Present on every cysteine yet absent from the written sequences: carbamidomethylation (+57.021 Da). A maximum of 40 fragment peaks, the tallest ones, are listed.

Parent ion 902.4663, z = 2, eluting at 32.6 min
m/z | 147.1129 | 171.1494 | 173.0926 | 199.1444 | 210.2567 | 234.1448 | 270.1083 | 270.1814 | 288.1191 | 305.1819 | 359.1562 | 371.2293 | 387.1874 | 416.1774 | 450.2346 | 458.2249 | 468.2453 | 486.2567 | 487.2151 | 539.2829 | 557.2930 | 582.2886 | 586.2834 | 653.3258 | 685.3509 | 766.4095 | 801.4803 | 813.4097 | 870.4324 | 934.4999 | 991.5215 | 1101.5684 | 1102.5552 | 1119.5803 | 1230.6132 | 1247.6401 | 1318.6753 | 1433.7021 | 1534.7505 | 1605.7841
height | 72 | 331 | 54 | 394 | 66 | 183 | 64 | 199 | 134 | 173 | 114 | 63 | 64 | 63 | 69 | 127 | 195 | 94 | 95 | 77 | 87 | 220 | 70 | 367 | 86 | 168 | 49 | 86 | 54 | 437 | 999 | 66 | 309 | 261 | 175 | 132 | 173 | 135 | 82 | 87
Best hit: VVATDAQQGPALANYASK
Chance of being right: 99%
Next best: -
Molecular formula: C78H126N22O27; Theoretical neutral mass: 1802.9163 Da; Error: +1.0 ppm; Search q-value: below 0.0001; Protein: ABC-type transporter, periplasmic component: HAAT family (livK2, Q0K7B6); Species: Cupriavidus necator; Order not shown by the fragments: P10-A11
Assignments: 147.1129 is y1, 171.1494 is a2, 173.0926 is internal AT, 199.1444 is b2, 234.1448 is y2, 270.1083 is internal ATD-H2O, 270.1814 is b3, 288.1191 is internal ATD, 305.1819 is y3, 359.1562 is internal ATDA, 371.2293 is b4, 387.1874 is internal VATD, 416.1774 is internal TDAQ, 450.2346 is y4-H2O, 468.2453 is y4, 486.2567 is b5, 539.2829 is b6-H2O, 557.2930 is b6, 582.2886 is y5, 653.3258 is y6, 685.3509 is b7, 766.4095 is y7, 813.4097 is b8, 870.4324 is b9, 934.4999 is y9, 991.5215 is y10, 1101.5684 is y11-H2O, 1102.5552 is y11-NH3, 1119.5803 is y11, 1230.6132 is y12-NH3, 1247.6401 is y12, 1318.6753 is y13, 1433.7021 is y14, 1534.7505 is y15, 1605.7841 is y16

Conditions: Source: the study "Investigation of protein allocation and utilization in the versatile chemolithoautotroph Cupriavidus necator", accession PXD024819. The sample is from Cupriavidus necator H16. Bead-beating lysis in urea/TEAB, DTT reduction, chloroacetamide alkylation, Lys-C and trypsin digestion, SPE cleanup; nanoLC C18 (50 cm) 90 min gradient on Q Exactive HF, data-dependent top-8 acquisition, label-free. Sample conditions: strain: H16 (DSM 428); genome: GCA_000009285.2; material: whole cells; setting: chemostat steady state; medium: minimal medium, ammonium limitation (fructose carbon source); dilution rate: 0.25 per hour. Digestion: trypsin. MS/MS on Q Exactive HF, fragmentation by HCD.